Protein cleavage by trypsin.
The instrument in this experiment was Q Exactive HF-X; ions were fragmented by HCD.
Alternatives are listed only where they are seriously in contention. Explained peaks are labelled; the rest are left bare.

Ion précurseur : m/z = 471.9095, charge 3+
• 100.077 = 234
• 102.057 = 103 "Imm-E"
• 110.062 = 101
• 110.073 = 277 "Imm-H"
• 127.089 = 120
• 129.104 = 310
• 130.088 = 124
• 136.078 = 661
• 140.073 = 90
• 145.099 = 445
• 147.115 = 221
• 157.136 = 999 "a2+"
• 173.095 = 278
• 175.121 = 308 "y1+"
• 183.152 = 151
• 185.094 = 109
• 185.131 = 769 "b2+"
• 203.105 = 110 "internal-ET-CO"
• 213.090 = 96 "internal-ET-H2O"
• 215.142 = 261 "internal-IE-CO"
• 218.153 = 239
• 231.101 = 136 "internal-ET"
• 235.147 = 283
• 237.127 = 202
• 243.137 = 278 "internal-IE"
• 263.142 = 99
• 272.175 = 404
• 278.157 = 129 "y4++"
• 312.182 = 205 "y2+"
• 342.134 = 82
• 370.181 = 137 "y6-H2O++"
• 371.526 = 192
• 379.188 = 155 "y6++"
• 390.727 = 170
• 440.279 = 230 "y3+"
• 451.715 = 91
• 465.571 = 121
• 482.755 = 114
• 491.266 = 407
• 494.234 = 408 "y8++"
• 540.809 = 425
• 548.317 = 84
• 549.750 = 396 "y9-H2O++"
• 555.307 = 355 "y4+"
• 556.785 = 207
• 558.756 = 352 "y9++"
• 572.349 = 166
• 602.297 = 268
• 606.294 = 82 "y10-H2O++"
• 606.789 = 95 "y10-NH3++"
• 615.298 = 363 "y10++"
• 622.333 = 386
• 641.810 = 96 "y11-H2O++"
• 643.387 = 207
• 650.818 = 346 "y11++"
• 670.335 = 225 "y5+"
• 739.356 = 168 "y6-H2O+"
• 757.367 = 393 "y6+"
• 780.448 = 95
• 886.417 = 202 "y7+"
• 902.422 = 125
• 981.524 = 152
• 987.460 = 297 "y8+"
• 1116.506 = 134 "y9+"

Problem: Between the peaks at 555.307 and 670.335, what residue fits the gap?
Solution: The observed gap, 115.028, agrees with the residue mass of asparagine (N) with deamidation, 115.027.

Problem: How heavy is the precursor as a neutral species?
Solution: The neutral mass is 1412.707 Da, from (m/z − 1.00728) × 3.

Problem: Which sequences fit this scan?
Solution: IAIETESN[Deamidated]DKHR
Conf.: 99%

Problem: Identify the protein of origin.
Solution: Response regulator transcription factor (KII88_01645, A0AB35FXG9, Leuconostoc gelidum), residues 119 to 130.

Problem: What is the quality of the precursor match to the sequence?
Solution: That is an error of +12.1 ppm, since the calculated m/z is 471.9038.